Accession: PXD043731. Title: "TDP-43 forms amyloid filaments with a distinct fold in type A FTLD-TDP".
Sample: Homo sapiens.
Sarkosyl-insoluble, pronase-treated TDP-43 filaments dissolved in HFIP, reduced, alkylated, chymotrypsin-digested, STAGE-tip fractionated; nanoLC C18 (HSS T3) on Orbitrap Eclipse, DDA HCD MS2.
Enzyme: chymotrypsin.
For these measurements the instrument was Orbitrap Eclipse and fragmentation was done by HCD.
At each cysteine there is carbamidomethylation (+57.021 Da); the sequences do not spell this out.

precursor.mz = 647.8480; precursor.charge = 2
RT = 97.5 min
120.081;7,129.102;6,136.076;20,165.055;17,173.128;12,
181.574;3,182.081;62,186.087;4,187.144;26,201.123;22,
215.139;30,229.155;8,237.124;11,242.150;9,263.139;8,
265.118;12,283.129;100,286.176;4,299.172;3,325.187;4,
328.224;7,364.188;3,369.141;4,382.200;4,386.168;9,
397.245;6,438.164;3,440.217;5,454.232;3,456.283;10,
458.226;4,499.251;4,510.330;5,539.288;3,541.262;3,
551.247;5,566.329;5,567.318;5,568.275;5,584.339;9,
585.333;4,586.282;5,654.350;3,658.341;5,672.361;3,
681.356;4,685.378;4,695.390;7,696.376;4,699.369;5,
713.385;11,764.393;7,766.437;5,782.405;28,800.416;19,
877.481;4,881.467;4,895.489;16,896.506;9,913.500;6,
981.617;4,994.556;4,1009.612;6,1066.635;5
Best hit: TLLQGAESIVTY [99%]
Mods: none | Elemental formula: C58H95N13O20 | Explained intensity: 64% | Backbone bonds with an ion: 9 of 11 | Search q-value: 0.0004 | Neutral mass: 1293.681 Da
Explained peaks:
120.081;7 "?",129.102;6 "?",136.076;20 "immonium Y",165.055;17 "?",173.128;12 "int. SI-28",
181.574;3 "?",182.081;62 "y1",186.087;4 "int. QG",187.144;26 "a2",201.123;22 "int. SI",
215.139;30 "b2",229.155;8 "?",237.124;11 "?",242.150;9 "int. LQ",263.139;8 "?",
265.118;12 "y2-18",283.129;100 "y2",286.176;4 "?",299.172;3 "int. LQG",325.187;4 "?",
328.224;7 "b3",364.188;3 "y3-18",369.141;4 "?",382.200;4 "y3",386.168;9 "int. QGAE",
397.245;6 "?",438.164;3 "?",440.217;5 "?",454.232;3 "?",456.283;10 "b4",
458.226;4 "?",499.251;4 "?",510.330;5 "?",539.288;3 "?",541.262;3 "?",
551.247;5 "?",566.329;5 "b6-18",567.318;5 "b6-17",568.275;5 "?",584.339;9 "b6",
585.333;4 "?",586.282;5 "?",654.350;3 "?",658.341;5 "?",672.361;3 "?",
681.356;4 "?",685.378;4 "?",695.390;7 "?",696.376;4 "?",699.369;5 "?",
713.385;11 "b7",764.393;7 "?",766.437;5 "?",782.405;28 "?",800.416;19 "b8",
877.481;4 "?",881.467;4 "?",895.489;16 "b9-18",896.506;9 "?",913.500;6 "b9",
981.617;4 "?",994.556;4 "b10-18",1009.612;6 "?",1066.635;5 "?"